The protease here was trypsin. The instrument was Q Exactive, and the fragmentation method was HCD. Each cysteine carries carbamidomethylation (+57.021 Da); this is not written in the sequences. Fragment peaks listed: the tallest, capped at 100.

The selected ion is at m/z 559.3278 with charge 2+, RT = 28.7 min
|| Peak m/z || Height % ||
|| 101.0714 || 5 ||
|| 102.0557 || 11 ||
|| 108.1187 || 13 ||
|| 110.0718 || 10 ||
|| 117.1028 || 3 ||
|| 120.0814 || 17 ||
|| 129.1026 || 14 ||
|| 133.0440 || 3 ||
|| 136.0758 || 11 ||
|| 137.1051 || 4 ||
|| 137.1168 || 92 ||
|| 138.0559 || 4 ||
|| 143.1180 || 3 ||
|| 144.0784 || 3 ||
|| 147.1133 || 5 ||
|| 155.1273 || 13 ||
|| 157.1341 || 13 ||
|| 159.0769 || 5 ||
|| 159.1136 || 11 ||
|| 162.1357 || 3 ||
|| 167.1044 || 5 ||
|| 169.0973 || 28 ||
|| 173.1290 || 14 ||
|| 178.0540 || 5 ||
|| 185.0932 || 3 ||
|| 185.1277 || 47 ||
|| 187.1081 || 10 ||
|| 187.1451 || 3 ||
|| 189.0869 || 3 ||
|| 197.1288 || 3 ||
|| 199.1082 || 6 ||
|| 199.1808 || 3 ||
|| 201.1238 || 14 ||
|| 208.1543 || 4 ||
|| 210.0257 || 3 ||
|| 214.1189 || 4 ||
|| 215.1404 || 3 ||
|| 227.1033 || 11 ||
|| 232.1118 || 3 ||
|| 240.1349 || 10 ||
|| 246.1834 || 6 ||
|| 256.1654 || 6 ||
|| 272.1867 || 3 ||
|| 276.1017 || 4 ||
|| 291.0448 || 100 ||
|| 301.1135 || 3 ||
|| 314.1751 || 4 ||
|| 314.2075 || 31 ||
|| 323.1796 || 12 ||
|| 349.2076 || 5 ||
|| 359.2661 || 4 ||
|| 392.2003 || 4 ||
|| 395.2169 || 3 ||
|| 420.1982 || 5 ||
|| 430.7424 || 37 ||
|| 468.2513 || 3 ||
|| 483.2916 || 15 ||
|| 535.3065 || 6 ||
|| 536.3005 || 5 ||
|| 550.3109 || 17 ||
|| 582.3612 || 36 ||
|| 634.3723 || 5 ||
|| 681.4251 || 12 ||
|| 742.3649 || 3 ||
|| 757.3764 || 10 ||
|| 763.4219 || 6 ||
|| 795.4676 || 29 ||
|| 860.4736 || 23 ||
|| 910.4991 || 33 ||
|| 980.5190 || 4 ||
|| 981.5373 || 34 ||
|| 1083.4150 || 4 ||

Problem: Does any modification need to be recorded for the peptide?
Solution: Yes, this peptide has a heavy SILAC label on K1 and a heavy SILAC label on R10.

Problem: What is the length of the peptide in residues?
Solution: It has 10 residues.

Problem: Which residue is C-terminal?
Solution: That is arginine (R).

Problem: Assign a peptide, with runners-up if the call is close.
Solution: K(+8.01)ADNVVNIAR(+10.01) (firm, 99%)

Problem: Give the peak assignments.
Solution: 185.1277 y1 +R(+10.01), 256.1654 y2 +A, 483.2916 y4 +NI, 582.3612 y5 +V, 681.4251 y6 +V, 795.4676 y7 +N, 910.4991 y8 +D, 981.5373 y9 +A, 208.1543 b2 +K(+8.01)A, 323.1796 b3 +D, 420.1982 b4-NH3, 301.1135 internal ADN